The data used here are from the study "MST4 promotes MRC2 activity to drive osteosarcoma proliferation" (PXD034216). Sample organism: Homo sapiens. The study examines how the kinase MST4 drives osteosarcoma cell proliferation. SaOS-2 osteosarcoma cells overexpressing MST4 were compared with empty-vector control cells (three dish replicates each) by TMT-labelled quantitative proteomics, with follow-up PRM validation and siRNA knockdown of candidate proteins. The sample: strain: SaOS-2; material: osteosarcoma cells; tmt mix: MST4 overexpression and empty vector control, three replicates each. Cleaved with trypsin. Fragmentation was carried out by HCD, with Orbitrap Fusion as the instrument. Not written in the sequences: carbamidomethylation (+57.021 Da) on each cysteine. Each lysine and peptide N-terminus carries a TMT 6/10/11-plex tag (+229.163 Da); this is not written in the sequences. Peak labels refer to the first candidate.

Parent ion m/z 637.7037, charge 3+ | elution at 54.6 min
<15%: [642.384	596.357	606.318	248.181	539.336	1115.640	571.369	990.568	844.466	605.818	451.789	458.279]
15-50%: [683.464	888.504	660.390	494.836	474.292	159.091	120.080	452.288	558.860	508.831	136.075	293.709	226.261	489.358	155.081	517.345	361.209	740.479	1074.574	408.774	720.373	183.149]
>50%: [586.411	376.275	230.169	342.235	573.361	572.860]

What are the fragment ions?
376.275 y1, 489.358 y2, 586.411 y3, 293.709 y3^2, 683.464 y4, 342.235 y4^2, 740.479 y5, 361.209 b1, 474.292 b2, 573.361 b3, 660.390 b4, 888.504 b6, 1074.574 b8, 642.384 b4-18, 155.081 GP internal, 230.169 cleaved tag

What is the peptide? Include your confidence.
MLVSLDEGPGPPIK
Posterior probability: 99%

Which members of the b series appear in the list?
b1, b2, b3, b4, b6 and b8.

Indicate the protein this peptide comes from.
Ubiquitin carboxyl-terminal hydrolase 9X (USP9X, Q93008), residues 2206 to 2219 (not unique: other genes encoding it, 1).